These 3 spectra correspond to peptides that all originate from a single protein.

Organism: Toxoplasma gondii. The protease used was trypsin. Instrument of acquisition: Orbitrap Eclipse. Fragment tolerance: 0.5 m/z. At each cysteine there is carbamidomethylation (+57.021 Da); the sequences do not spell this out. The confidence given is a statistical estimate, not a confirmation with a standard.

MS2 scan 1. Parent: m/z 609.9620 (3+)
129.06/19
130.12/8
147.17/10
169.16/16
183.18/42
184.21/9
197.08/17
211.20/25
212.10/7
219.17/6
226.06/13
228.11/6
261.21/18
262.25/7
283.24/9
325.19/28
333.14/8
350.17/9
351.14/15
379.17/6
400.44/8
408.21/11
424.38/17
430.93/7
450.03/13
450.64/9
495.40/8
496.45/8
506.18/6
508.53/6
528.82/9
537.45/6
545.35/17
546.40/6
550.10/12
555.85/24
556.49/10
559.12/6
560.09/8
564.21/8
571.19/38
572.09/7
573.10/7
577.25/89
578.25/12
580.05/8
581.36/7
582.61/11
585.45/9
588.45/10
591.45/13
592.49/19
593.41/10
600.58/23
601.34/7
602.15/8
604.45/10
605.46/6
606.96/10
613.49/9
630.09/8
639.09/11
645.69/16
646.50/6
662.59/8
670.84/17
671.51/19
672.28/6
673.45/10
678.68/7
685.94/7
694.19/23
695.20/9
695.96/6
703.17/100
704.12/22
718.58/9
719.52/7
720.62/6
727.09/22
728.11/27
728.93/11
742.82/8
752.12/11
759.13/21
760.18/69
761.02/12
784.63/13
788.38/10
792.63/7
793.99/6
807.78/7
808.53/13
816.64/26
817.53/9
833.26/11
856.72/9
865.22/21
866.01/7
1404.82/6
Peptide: VPLNPQM[+15.9949]DEDKHFNK
Match probability: 99%
Assignments:
m/z 147.17: y1+
m/z 261.21: y2+
m/z 408.21: y3+
m/z 545.35: y4+
m/z 673.45: y5+
m/z 788.38: y6+
m/z 1404.82: y11+
m/z 703.17: y11++
m/z 760.18: y12++
m/z 816.64: y13++
m/z 865.22: y14++
m/z 577.25: y14+++
m/z 197.08: b2+
m/z 424.38: b4+
m/z 784.63: b13++
m/z 129.06: y1-H2O+
m/z 581.36: y9-H2O++
m/z 571.19: y14-H2O+++
m/z 169.16: a2+
m/z 546.40: y4+ 13C

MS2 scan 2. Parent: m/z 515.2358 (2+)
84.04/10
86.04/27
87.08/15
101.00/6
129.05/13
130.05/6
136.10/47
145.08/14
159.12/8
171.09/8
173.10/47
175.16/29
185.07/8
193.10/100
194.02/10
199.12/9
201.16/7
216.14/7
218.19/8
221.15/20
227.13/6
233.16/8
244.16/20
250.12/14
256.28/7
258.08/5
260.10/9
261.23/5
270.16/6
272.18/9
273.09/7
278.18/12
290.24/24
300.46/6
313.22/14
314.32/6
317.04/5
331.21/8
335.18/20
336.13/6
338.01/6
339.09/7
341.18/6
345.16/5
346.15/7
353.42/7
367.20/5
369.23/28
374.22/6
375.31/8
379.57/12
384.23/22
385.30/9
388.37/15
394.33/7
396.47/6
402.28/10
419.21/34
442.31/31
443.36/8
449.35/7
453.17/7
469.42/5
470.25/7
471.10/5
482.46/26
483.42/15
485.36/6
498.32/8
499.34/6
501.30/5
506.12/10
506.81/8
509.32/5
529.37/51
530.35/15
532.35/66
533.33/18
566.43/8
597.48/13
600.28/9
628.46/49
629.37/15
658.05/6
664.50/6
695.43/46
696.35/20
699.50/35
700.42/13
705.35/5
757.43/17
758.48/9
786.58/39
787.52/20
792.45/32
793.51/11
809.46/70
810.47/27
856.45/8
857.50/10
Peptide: GYNYIEDR
Match probability: 99%
Assignments:
m/z 175.16: y1+
m/z 290.24: y2+
m/z 419.21: y3+
m/z 532.35: y4+
m/z 695.43: y5+
m/z 809.46: y6+
m/z 221.15: b2+
m/z 335.18: b3+
m/z 498.32: b4+
m/z 272.18: y2-H2O+
m/z 792.45: y6-NH3+
m/z 193.10: a2+
m/z 470.25: a4+
m/z 86.04: Imm-L/I
m/z 136.10: Imm-Y
m/z 533.33: y4+ 13C
m/z 696.35: y5+ 13C
m/z 793.51: y6-NH3+ 13C
m/z 810.47: y6+ 13C

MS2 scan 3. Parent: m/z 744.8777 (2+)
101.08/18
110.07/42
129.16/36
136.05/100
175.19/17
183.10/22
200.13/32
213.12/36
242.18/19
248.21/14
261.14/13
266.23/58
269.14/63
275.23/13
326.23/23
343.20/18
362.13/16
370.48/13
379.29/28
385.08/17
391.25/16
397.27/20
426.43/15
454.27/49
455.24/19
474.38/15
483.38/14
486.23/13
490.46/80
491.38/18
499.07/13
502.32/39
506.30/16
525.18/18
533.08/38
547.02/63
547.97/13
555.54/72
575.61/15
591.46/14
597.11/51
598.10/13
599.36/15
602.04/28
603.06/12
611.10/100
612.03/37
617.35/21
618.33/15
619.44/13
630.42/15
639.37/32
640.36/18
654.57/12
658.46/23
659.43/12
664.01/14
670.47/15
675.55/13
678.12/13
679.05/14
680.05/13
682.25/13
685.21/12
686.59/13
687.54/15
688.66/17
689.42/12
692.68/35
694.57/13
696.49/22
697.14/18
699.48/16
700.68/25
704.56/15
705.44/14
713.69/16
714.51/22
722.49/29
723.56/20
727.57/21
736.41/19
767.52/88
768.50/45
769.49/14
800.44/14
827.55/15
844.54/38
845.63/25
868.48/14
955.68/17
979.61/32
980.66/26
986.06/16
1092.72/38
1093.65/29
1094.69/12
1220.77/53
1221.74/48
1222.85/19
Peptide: HKPYIGAPDLQYS
Match probability: 98%
Assignments:
m/z 269.14: y2+
m/z 397.27: y3+
m/z 722.49: y6+
m/z 266.23: b2+
m/z 639.37: b5+
m/z 696.49: b6+
m/z 767.52: b7+
m/z 979.61: b9+
m/z 490.46: b9++
m/z 1092.72: b10+
m/z 547.02: b10++
m/z 1220.77: b11+
m/z 611.10: b11++
m/z 692.68: b12++
m/z 379.29: y3-H2O+
m/z 248.21: b2-H2O+
m/z 136.05: Imm-Y
m/z 768.50: b7+ 13C
m/z 1093.65: b10+ 13C
m/z 1221.74: b11+ 13C

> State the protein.
Uncharacterized protein (TGME49_223040, S8FBB2).

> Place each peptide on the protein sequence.
VPLNPQMDEDKHFNK (28-42), GYNYIEDR (215-222), HKPYIGAPDLQYS (227-239).

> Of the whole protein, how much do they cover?
36/239 residues (15%).